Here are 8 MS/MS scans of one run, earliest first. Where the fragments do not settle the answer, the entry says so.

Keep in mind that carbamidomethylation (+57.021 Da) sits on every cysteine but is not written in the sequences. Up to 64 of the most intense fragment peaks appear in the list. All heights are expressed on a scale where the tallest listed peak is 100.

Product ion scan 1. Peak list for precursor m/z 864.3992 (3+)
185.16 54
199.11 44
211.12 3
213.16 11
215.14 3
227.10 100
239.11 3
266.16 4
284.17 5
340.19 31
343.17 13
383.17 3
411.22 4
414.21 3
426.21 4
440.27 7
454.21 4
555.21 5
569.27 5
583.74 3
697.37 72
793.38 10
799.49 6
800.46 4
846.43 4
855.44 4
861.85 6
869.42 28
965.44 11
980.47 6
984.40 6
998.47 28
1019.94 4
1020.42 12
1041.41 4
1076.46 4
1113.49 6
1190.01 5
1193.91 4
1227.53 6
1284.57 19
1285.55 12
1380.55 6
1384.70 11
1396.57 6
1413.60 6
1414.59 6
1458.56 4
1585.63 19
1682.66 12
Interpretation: IVPELAGSTHGDEGNDEGDGAERHK selected as M+1
Conf.: 99%
Chemical formula: C105H164N34O43; Explained intensity: 77%; Backbone bonds with an ion: 14 of 24; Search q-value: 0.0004
Labelled peaks:
ion	m/z
a2	185.16
internal-PE-28	199.11
internal-TH-28	211.12
b2	213.16
internal-PE	227.10
internal-TH	239.11
y2-18	266.16
y2	284.17
y6-18^2	340.19
internal-GSTH	383.17
internal-PELA	411.22
internal-GAER	414.21
y8-18^2	426.21
y3	440.27
y6	697.37
y16^2	861.85
y8	869.42
y9-18	980.47
y19^2	984.40
y9	998.47
y21^2	1076.46
y10	1113.49
y11	1227.53
y12	1284.57
y13-17	1396.57
y13	1413.60
y13 iso1	1414.59
y15	1585.63

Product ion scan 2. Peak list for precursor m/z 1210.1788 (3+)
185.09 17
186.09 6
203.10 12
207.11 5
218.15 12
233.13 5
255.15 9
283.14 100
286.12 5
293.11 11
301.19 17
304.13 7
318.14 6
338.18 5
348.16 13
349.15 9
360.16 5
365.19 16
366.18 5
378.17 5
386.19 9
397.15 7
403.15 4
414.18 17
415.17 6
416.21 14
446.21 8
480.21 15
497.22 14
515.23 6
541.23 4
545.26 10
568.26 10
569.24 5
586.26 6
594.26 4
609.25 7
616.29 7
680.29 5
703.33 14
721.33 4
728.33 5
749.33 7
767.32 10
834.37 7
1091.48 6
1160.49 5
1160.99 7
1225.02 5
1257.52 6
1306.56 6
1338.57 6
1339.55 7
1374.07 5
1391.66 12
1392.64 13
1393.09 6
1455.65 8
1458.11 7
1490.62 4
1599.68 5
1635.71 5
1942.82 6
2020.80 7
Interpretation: TTYPGQMTAYEFTEFCEDNRSSLMSAEDM[Oxidation]AK selected as M+2
Conf.: 90%
Chemical formula: C152H228N38O57S4; Explained intensity: 66%; Backbone bonds with an ion: 9 of 30; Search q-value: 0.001
Labelled peaks:
ion	m/z
b2-18	185.09
b2	203.10
y2	218.15
internal-PGQ	283.14
internal-MTA-18	286.12
y3-64	301.19
internal-MTA	304.13
internal-YPG	318.14
b3-18	348.16
internal-EFT-18	360.16
y3	365.19
internal-EFT	378.17
internal-SAED	403.15
internal-PGQM	414.18
y4-64	416.21
internal-YPGQ	446.21
y4	480.21
y9-18^2	497.22
internal-PGQMT	515.23
y10-17^2	541.23
y5-64	545.26
internal-PGQMTA	586.26
y5	609.25
y6-64	616.29
y6	680.29
y7-64	703.33
y13^2	728.33
y7	767.32
y8-64	834.37
y23^2	1374.07
y13-64	1391.66
y13	1455.65
y17-64	1942.82

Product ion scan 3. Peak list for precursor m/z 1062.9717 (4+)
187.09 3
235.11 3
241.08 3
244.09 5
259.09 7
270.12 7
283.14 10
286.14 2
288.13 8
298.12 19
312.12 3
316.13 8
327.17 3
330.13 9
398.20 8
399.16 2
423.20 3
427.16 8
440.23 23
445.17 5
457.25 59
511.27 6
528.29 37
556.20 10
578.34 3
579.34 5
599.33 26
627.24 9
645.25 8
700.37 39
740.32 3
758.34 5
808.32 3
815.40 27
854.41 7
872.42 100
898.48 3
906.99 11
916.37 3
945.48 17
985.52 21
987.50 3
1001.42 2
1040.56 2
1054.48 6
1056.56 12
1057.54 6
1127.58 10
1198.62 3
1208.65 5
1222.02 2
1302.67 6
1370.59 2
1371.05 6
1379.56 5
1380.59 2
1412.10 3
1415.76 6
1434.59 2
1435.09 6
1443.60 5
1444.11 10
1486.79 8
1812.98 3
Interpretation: EWEEAINNSPWDHM[Oxidation]SHVWQYSDQYAAALGDTAAPGQR selected as M+2
Conf.: 75%
Alternatives: EWEEAINNSPW[Oxidation]DHMSHVWQYSDQYAAALGDTAAPGQR selected as M+2 (5%); EWEEAINNSPWDHMSHVW[Oxidation]QYSDQYAAALGDTAAPGQR selected as M+2 (5%)
These differ only in where the modification sits.
Labelled peaks (first sequence):
ion	m/z
internal-YA	235.11
internal-EE-18	241.08
internal-DQ	244.09
internal-EE	259.09
internal-PGQ	283.14
internal-LGD	286.14
a2	288.13
b2-18	298.12
internal-EEA-18	312.12
b2	316.13
internal-EEA	330.13
internal-PWD	399.16
b3-18	427.16
y4-17	440.23
b3	445.17
y4	457.25
y5-17	511.27
y5	528.29
b4-18	556.20
y6	599.33
b5-18	627.24
b5	645.25
y7	700.37
b6-18	740.32
b6	758.34
y8	815.40
y9-18	854.41
y9	872.42
y10	985.52
y12	1127.58
y13	1198.62
b22-17^2	1371.05
b22^2	1379.56
b23-18^2	1434.59
b23-17^2	1435.09
b23^2	1443.60
b23^2 iso1	1444.11

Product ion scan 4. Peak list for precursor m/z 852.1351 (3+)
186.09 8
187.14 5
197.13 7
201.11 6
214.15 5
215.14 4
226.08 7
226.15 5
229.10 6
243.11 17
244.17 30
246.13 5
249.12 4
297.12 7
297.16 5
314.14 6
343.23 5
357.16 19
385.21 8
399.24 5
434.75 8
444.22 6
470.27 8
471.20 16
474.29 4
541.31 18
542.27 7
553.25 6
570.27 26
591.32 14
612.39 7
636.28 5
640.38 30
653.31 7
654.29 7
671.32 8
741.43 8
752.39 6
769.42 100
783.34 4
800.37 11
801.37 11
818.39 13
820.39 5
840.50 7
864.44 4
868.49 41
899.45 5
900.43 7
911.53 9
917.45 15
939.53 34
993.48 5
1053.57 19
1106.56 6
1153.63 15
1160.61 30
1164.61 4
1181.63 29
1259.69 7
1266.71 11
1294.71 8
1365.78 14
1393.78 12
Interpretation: RIEAAVEVANQIVPMQNVTFVPK selected as M+1
Conf.: 99%
Chemical formula: C114H189N31O33S; Explained intensity: 78%; Backbone bonds with an ion: 13 of 22; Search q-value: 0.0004
Labelled peaks:
ion	m/z
internal-AN	186.09
internal-VP	197.13
internal-PM-28	201.11
y2-18	226.15
internal-PM	229.10
internal-NQ	243.11
y2	244.17
internal-TF	249.12
internal-ANQ	314.14
y3	343.23
internal-PMQ	357.16
b7^2	385.21
b3	399.24
b8^2	434.75
b4	470.27
internal-PMQN	471.20
b5	541.31
internal-PMQNV	570.27
b11^2	591.32
a6	612.39
b6	640.38
internal-PMQNVT	671.32
a7	741.43
b7-17	752.39
b7	769.42
b8	868.49
a9	911.53
b9	939.53
b10	1053.57
a11	1153.63
y10	1160.61
b11-17	1164.61
b11	1181.63
y11	1259.69
a12	1266.71
b12	1294.71
a13	1365.78
b13	1393.78

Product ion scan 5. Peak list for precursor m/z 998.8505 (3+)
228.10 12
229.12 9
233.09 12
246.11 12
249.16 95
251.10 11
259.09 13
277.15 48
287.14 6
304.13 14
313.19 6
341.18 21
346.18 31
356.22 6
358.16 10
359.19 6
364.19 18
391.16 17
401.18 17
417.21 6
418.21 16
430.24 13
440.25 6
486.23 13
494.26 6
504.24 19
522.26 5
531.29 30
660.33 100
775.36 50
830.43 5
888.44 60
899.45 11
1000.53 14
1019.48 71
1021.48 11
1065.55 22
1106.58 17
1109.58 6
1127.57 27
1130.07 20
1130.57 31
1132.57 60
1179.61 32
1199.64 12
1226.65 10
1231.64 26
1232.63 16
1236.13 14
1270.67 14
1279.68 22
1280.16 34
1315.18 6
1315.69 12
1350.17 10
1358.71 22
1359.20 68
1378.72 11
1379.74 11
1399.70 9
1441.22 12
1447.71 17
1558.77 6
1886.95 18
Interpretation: IYSASIVESRPLTQSEVIMIDEINER selected as M+2
Conf.: 99%
Chemical formula: C129H214N34O45S; Explained intensity: 74%; Backbone bonds with an ion: 17 of 25; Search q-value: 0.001
Labelled peaks:
ion	m/z
internal-SAS-18	228.10
internal-VE	229.12
internal-YS-18	233.09
internal-SAS	246.11
a2	249.16
internal-YS	251.10
b2	277.15
y2-17	287.14
b3-18	346.18
internal-IDE	358.16
internal-SASI	359.19
b3	364.19
y3-17	401.18
b4-18	417.21
y3	418.21
internal-PLTQ	440.25
a5	494.26
b5-18	504.24
b5	522.26
y4	531.29
y5	660.33
y6	775.36
y7	888.44
y8	1019.48
y18^2	1065.55
b10	1106.58
b20^2	1109.58
y19^2	1130.07
y19^2 iso1	1130.57
y9	1132.57
y20^2	1179.61
y10	1231.64
y21^2	1236.13
y22-18^2	1270.67
y22^2	1279.68
y23^2	1315.18
y23^2 iso1	1315.69
y24-17^2	1350.17
y24^2	1358.71
y12	1447.71
y16	1886.95

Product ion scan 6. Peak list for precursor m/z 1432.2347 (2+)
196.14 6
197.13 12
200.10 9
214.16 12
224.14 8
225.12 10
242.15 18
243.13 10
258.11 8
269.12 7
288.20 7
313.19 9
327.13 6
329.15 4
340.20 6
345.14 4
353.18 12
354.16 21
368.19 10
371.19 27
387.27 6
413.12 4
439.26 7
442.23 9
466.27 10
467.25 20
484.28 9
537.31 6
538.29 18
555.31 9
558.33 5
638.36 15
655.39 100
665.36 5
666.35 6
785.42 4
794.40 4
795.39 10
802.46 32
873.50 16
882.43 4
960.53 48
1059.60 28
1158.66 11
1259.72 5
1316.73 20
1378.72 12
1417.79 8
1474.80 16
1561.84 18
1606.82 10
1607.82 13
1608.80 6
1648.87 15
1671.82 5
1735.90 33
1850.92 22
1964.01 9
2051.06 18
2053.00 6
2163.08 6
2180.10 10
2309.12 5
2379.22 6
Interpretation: QLELAQESLDSSSGTGTVVSAFPGNVIR selected as M+1
Conf.: 99%
Chemical formula: C122H200N34O45; Explained intensity: 88%; Backbone bonds with an ion: 24 of 27; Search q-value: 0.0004
Labelled peaks:
ion	m/z
internal-AQ	200.10
a2	214.16
b2-18	224.14
b2-17	225.12
b2	242.15
internal-LE	243.13
internal-QE	258.11
internal-PGN	269.12
y2	288.20
internal-LAQ	313.19
internal-QES-18	327.13
internal-AQE	329.15
internal-QES	345.14
b3-18	353.18
b3-17	354.16
internal-PGNV	368.19
b3	371.19
y3	387.27
internal-ELAQ	442.23
b4-18	466.27
b4-17	467.25
b4	484.28
b5-18	537.31
b5-17	538.29
b5	555.31
y5	558.33
y6-17	638.36
y6	655.39
b6-18	665.36
b6-17	666.35
y7-17	785.42
b7-18	794.40
b7-17	795.39
y7	802.46
y8	873.50
b8-17	882.43
y9	960.53
y10	1059.60
y11	1158.66
y12	1259.72
y13	1316.73
y14	1417.79
y15	1474.80
y16	1561.84
y17	1648.87
y18	1735.90
y19	1850.92
y20	1964.01
y21	2051.06
y22-17	2163.08
y22	2180.10

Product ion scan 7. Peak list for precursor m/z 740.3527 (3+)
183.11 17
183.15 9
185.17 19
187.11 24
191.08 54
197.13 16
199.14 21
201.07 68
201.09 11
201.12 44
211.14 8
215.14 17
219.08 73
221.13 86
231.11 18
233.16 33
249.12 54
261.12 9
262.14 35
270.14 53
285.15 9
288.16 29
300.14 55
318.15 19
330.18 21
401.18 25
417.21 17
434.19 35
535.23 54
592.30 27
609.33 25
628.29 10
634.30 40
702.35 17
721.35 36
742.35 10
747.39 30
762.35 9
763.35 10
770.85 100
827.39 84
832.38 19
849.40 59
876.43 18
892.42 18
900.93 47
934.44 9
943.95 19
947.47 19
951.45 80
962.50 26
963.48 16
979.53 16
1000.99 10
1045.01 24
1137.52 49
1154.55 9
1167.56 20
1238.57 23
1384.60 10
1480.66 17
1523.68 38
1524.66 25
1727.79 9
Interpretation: AAYPDPSTFTGYAELVTGDDK selected as M+1
Conf.: 90%
Chemical formula: C99H144N22O36; Explained intensity: 13%; Backbone bonds with an ion: 8 of 20; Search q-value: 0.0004
Labelled peaks:
ion	m/z
y2	262.14
y4	434.19
y5	535.23
y6	634.30
y7	747.39
y8	876.43
y9	947.47
y11	1167.56

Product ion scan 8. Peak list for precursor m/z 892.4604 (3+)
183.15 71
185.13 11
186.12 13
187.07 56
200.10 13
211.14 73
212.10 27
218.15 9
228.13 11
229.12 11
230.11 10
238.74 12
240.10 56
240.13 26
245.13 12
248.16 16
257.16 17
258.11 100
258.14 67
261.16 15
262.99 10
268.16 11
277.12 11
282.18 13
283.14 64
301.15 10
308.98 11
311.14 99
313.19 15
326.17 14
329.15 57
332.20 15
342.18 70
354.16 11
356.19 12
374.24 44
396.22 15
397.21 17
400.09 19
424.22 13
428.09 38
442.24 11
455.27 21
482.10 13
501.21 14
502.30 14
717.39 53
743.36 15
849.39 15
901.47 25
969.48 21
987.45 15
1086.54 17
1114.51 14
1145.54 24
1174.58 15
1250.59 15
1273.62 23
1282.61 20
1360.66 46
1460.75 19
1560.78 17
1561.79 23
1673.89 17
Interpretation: EGAALFAPIMLTVSKEDGDVQQVQK selected as M+1
Conf.: 99%
Chemical formula: C117H192N30O39S; Explained intensity: 64%; Backbone bonds with an ion: 11 of 24; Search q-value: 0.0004
Labelled peaks:
ion	m/z
internal-PI-28	183.15
internal-AL	185.13
b2	187.07
internal-GAA	200.10
internal-PI	211.14
internal-VQ	228.13
a3	230.11
b3-18	240.10
internal-IM	245.13
y2-18	257.16
b3	258.11
y2-17	258.14
internal-LF	261.16
internal-API	282.18
a4	301.15
b4-18	311.14
internal-GAAL	313.19
b4	329.15
internal-ALF	332.20
internal-PIM	342.18
internal-VQQ	356.19
y3	374.24
b5-18	424.22
internal-PIML	455.27
y4	502.30
y8	901.47
y10	1145.54
y11	1273.62
y12	1360.66
y14	1560.78
y14 iso1	1561.79
y15	1673.89

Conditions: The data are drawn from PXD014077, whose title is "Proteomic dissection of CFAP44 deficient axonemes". The sample derives from Leishmania mexicana MHOM/GT/2001/U1103. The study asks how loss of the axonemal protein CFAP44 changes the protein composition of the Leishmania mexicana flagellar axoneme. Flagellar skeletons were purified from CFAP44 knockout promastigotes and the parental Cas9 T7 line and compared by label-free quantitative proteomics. Proteolysis was carried out with trypsin. MS instrument: Q Exactive | fragmentation: HCD.